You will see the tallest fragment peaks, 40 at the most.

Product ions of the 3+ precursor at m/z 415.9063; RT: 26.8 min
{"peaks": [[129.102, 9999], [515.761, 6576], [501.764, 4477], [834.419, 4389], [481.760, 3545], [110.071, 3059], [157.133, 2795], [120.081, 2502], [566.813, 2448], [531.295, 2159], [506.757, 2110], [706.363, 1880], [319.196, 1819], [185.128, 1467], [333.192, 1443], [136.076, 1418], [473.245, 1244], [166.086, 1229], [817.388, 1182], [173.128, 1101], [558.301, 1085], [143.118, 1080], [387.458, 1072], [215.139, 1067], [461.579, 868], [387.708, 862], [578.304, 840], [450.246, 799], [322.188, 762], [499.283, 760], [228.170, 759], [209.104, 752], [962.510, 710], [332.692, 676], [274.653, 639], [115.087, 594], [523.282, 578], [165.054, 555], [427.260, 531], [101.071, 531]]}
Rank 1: LAVKQQQQRF
Match confidence: almost certain, 99%
Mods: none | Chemical formula: C55H92N18O15 | Calculated mass: 1244.6990 Da | Precursor mass error: -1.5 ppm | Backbone bonds with an ion: 9 of 9 | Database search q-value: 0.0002 | Taxon: Homo sapiens | Precursor neutral mass: 1244.697 Da | Order not shown by the fragments: none
Peak annotations: imm(Q) = 101.071; imm(F) = 120.081; a2 = 157.133; y1 = 166.086; b2 = 185.128; int VK = 228.170; y2 = 322.188; y3 = 450.246; y7-NH3^2 = 473.245; y7^2 = 481.760; y8^2 = 531.295; y9-NH3^2 = 558.301; y9^2 = 566.813; y4 = 578.304; y5 = 706.363; y6-NH3 = 817.388; y6 = 834.419; y7 = 962.510

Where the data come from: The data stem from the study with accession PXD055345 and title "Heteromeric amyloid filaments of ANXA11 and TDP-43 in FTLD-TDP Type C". Source species: Homo sapiens. Sample details: material: prefrontal cortex, sarkosyl-insoluble filament extract; clinical group: FTLD-TDP type C; extract: sarkosyl-insoluble, chymotrypsin digest; fraction: 4. The peptides result from digestion with chymotrypsin. Acquired on Q Exactive Plus with HCD.